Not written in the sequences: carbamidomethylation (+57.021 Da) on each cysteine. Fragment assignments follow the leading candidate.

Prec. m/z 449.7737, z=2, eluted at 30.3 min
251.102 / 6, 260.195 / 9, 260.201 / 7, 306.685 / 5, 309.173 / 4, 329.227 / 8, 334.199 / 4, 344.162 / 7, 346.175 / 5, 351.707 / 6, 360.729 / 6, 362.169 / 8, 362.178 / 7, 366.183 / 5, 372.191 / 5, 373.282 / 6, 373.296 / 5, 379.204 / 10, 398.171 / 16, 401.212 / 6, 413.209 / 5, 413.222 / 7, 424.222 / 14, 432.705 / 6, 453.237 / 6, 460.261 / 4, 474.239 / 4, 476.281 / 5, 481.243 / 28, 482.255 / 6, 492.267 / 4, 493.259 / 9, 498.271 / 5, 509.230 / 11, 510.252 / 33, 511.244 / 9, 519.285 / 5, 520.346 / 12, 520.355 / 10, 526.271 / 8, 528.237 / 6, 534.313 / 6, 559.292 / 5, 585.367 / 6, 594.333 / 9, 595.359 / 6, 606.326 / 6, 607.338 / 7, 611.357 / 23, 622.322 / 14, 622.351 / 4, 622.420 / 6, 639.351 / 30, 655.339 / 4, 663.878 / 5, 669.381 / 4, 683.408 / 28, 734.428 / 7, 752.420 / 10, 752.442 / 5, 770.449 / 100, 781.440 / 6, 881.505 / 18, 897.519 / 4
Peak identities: 260.195 -> y2+; 373.282 -> y3+; 520.346 -> y4+; 683.408 -> y5+; 770.449 -> y6+; 379.204 -> b3+; 526.271 -> b4+; 639.351 -> b5+; 752.442 -> b6+; 362.169 -> b3-NH3+; 509.230 -> b4-NH3+; 622.322 -> b5-NH3+; 734.428 -> b6-H2O+; 498.271 -> a4+; 611.357 -> a5+; 398.171 -> int(SYF); 424.222 -> int(YFI)
Assignment: KSYFILK (prob. 98%)
Monoisotopic mass: 897.5324 Da; Error: +0.5 ppm; Intensity explained: 47%; Bonds covered: 6 of 6; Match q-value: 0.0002; Precursor neutral mass: 897.533 Da; Stretches of unproven order: none

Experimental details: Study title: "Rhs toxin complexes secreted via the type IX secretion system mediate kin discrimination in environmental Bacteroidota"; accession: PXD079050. The sample analysed here came from Chryseobacterium nematophagum. The sample: material: culture supernatant (secreted proteins); time: overnight culture; extract: TCA precipitation. Digest: trypsin. Instrument of acquisition: timsTOF HT.